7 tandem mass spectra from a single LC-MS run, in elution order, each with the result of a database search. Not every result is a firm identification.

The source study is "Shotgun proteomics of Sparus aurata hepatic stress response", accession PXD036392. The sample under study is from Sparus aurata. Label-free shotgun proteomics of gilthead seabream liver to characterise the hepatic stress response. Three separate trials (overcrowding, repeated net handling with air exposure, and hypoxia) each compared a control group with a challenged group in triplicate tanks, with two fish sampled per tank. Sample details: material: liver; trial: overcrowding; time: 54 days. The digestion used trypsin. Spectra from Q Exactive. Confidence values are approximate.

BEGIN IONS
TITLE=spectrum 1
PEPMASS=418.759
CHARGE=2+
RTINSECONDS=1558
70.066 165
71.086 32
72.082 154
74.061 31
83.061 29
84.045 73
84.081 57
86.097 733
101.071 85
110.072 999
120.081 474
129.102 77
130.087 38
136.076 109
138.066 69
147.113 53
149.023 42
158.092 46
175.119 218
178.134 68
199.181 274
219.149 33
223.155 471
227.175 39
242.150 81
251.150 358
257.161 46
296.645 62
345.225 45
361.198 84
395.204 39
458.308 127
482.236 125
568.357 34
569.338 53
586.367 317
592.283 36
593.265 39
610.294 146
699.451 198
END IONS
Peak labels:
y1 +R	175.119
y3 +AV	345.225
y4 +L	458.308
y5 +Q	586.367
y6 +L	699.451
b2 +HL	251.150
y1-NH3	158.092
y2-NH3	257.161
y5-NH3	569.338
b3-H2O	361.198
a2	223.155
internal-LQ	242.150
immonium V	72.082
immonium Q-NH3	84.045
immonium L/I	86.097
immonium Q	101.071
immonium H	110.072
Plausible peptides:
1. HLQLAVR, good

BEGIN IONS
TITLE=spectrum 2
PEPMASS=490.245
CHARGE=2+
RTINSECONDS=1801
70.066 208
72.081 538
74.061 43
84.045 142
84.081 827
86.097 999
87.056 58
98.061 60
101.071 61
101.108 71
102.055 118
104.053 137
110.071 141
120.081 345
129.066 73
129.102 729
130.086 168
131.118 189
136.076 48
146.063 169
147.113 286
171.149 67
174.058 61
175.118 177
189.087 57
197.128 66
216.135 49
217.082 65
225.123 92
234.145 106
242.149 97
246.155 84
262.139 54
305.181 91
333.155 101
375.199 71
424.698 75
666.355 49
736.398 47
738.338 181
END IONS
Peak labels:
y1 +R	175.118
y2 +A	246.155
y3 +E	375.199
y6 +SFE	738.338
b2 +IQ	242.149
y7-H2O^2	424.698
b2-NH3	225.123
immonium E-H2O	84.045
immonium L/I	86.097
immonium Q	101.071
immonium E	102.055
immonium F	120.081
Plausible peptides:
1. IQSFEEAR, tentative

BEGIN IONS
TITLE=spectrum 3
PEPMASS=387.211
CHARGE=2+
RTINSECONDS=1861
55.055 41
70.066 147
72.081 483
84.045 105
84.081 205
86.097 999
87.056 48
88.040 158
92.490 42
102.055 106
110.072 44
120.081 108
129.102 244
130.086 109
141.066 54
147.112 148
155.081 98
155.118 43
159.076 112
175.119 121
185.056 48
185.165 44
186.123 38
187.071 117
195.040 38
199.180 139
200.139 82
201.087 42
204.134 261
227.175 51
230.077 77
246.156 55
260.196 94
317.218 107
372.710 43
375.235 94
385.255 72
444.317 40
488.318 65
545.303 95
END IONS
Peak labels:
y1 +K	147.112
y2 +G	204.134
y3 +L	317.218
b2 +DN	230.077
y1-H2O	129.102
y1-NH3	130.086
y2-H2O	186.123
a1	88.040
immonium K-NH3	84.081
immonium L/I	86.097
immonium N	87.056
Plausible peptides:
1. DNNLLGK, speculative
2. DNNILGK, speculative
Leucine and isoleucine cannot be told apart here.

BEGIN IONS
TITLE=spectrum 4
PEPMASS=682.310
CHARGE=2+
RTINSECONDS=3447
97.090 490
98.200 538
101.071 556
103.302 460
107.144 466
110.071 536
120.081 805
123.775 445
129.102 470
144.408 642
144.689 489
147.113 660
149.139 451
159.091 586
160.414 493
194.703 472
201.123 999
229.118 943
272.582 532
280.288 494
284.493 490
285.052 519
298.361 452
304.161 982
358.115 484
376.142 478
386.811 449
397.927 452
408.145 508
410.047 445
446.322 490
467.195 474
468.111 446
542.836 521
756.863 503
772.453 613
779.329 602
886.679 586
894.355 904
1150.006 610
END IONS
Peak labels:
y2 +ER	304.161
y6	779.329
y7 +D	894.355
b2 +DL	229.118
a2	201.123
immonium Q	101.071
Plausible peptides:
1. DLIQDQTMDER, tentative

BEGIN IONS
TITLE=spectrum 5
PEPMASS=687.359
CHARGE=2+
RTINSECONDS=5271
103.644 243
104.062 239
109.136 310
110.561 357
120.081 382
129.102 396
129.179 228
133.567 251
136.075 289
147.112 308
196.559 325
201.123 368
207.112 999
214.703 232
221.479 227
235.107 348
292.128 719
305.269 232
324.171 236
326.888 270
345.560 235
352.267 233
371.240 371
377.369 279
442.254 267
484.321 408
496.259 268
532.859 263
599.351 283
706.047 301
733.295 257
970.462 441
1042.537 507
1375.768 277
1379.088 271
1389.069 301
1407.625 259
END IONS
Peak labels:
y3 +PVR	371.240
y4 +L	484.321
y5 +D	599.351
y9	1042.537
b2 +VT	201.123
Plausible peptides:
1. VTMSDQLDLPVR, good

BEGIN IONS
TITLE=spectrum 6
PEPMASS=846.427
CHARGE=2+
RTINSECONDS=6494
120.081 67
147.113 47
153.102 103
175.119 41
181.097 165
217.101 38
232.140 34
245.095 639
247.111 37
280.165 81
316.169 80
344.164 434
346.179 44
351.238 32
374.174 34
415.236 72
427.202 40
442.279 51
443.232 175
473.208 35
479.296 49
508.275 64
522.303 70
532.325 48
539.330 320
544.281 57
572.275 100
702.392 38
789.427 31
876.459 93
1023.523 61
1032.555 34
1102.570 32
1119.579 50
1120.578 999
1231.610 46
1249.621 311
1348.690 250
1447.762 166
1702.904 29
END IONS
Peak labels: -
Plausible peptides: no peptide assigned

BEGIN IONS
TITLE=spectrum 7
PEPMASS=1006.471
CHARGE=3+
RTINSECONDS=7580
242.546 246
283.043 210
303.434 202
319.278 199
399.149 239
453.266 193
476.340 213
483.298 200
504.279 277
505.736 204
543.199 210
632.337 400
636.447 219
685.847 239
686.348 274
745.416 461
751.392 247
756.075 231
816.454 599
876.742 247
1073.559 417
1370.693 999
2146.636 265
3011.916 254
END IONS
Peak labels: -
Plausible peptides: not identified